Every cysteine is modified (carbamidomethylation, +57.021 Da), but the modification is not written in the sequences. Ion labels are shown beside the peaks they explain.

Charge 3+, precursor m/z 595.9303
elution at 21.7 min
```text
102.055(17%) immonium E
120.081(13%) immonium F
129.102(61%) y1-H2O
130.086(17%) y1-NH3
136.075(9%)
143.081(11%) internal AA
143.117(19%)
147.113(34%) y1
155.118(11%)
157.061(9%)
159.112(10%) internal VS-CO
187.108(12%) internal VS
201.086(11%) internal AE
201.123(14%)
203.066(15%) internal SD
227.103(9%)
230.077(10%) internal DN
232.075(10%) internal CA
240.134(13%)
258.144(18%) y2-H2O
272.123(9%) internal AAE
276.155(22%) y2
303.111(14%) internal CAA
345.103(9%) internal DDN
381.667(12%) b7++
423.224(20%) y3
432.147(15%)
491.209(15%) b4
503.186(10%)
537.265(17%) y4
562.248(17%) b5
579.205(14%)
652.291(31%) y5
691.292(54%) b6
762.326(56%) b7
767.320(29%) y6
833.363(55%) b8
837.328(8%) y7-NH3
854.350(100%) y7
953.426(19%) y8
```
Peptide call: KMCAAEAAVSDDNFEK
Assignment confidence: confident, 99%
PTMs: only the fixed ones; Calculated mass: 1784.7709 Da; Share of listed intensity explained: 85%; Bond coverage: 12 of 15; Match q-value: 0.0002; From protein: Albumin 2 (alb2, Q03156); Position in protein: 412-427; Neutral mass: 1784.769 Da; Order not fixed by the main ion series: K1-A4

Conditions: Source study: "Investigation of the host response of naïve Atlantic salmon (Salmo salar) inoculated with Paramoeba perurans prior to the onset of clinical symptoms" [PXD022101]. In terms of species, the sample is from Salmo salar. Sample conditions: material: blood serum. Peptides were produced with trypsin as the protease. Instrument = Q Exactive; fragmentation = HCD.